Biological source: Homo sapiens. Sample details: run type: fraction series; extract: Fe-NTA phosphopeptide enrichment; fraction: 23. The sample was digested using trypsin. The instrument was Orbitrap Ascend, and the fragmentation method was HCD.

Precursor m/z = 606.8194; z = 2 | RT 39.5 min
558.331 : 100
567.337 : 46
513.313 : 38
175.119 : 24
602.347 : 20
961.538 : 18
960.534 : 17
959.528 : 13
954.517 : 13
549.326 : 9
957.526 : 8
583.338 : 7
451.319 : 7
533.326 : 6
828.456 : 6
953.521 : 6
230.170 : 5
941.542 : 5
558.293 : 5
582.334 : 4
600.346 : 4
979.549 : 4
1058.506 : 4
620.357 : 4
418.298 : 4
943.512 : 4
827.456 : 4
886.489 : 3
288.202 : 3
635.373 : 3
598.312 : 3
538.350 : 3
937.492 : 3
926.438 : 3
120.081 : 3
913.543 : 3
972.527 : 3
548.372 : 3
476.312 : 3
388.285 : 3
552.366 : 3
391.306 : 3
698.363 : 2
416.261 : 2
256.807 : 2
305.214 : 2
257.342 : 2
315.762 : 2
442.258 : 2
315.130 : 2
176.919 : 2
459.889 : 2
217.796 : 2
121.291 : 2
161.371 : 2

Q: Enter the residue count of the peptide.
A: 7 residues long.

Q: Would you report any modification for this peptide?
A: Yes, this peptide has a TMTpro tag on the N-terminus and phosphorylation on S3.

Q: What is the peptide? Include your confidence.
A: (+304.21)-LDS(+79.97)PQIR
Chance of being right: 99%

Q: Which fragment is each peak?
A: 513.313 is y4, 175.119 is y1, 602.347 is b3-H3PO4, 533.326 is b2, 582.334 is y5-H3PO4, 418.298 is b1, 827.456 is b5-H3PO4, 288.202 is y2, 416.261 is y3, 305.214 is whole tag

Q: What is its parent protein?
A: SLIT-ROBO Rho GTPase-activating protein 2 (SRGAP2, O75044), residues 914 to 920.

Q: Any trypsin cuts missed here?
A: Count: 0.